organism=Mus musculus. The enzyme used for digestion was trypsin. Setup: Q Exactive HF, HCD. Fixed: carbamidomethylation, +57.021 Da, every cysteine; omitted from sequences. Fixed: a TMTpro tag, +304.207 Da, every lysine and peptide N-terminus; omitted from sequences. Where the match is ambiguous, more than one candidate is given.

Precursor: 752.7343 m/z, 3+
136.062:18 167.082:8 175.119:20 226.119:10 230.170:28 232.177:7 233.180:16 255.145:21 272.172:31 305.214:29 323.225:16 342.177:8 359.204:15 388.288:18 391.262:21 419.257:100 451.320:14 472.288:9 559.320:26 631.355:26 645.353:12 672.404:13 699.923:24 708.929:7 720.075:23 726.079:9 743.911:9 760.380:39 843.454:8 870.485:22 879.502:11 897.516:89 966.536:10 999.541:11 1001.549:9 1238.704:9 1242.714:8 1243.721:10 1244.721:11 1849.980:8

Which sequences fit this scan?
NPEDKS[+79.9663]PQLSLSPR - confident

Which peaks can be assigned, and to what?
b1 at 419.257; y8 at 897.516; b4 at 760.380; y2 at 272.172; tag ion at 305.214; b6-98(2+) at 631.355; y5 at 559.320; y10-98(2+) at 699.923; precursor-98(3+) at 720.075; y13-98(2+) at 870.485; y2-17 at 255.145; a1 at 391.262; y1 at 175.119; y3 at 359.204; y6 at 672.404; b3 at 645.353; y8-18 at 879.502; y9-98 at 966.536; int. PQ at 226.119; b8-98(2+) at 743.911; y4 at 472.288; y3-17 at 342.177

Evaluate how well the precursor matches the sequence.
The expected m/z is 752.7342, making the error +0.1 ppm.